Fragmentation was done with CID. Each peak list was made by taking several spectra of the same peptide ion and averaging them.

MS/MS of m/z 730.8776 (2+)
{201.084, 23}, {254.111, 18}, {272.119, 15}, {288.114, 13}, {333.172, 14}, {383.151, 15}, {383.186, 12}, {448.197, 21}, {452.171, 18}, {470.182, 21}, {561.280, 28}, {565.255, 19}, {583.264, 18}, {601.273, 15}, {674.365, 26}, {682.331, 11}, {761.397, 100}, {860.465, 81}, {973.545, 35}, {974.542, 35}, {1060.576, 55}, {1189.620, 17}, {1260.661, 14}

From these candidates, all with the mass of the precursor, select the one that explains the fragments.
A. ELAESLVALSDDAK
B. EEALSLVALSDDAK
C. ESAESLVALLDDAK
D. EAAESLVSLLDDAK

Candidate D, EAAESLVSLLDDAK. The b and y ions that match come to 2 for A, 2 for B, 5 for C and 13 for D.

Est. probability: 0.99
Peaks accounted for: 333.172 = y3 | 448.197 = y4 | 561.280 = y5 | 674.365 = y6 | 761.397 = y7 | 860.465 = y8 | 973.545 = y9 | 1060.576 = y10 | 1189.620 = y11 | 1260.661 = y12 | 201.084 = b2 | 272.119 = b3 | 601.273 = b6 | 254.111 = b3-H2O | 383.151 = b4-H2O | 470.182 = b5-H2O | 583.264 = b6-H2O | 682.331 = b7-H2O | 288.114 = int. AES | 974.542 = y9 M+1